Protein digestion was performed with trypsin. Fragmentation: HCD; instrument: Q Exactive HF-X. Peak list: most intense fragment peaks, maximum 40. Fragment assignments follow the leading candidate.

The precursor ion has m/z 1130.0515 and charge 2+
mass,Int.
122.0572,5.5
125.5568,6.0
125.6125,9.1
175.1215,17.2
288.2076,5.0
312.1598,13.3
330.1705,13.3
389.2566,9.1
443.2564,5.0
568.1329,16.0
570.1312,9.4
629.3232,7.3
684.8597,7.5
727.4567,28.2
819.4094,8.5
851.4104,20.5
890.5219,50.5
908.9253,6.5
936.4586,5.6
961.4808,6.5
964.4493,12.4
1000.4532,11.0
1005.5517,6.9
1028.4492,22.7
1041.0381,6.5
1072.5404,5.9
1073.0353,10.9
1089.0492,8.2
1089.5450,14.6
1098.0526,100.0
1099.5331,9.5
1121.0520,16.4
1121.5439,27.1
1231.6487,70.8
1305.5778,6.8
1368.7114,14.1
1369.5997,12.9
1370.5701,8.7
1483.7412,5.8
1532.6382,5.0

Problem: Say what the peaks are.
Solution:
prec-CH4SO(2+): 1098.0526
y10: 1231.6487
y7: 890.5219
y6: 727.4567
prec-NH3(2+): 1121.5439
b9: 1028.4492
y14(2+): 851.4104
y1: 175.1215
prec-H2O(2+): 1121.0520
y11: 1368.7114
b3: 330.1705
b3-H2O: 312.1598
b9-CH4SO: 964.4493
a9: 1000.4532
y18(2+) isotope: 1073.0353
y3: 389.2566
y14-CH4SO(2+): 819.4094
y11(2+): 684.8597
b6: 629.3232
y8: 1005.5517
b12-CH4SO: 1305.5778
y15(2+): 908.9253
y18(2+): 1072.5404
y12: 1483.7412
y2: 288.2076
b13: 1532.6382
b4: 443.2564

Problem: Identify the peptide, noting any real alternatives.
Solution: DTLLDAM(ox)DHPEDYPQLTIR, probability 99%

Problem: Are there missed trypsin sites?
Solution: No.

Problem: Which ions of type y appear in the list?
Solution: y1, y2, y3, y6, y7, y8, y10, y11, y12, y14, y15 and y18.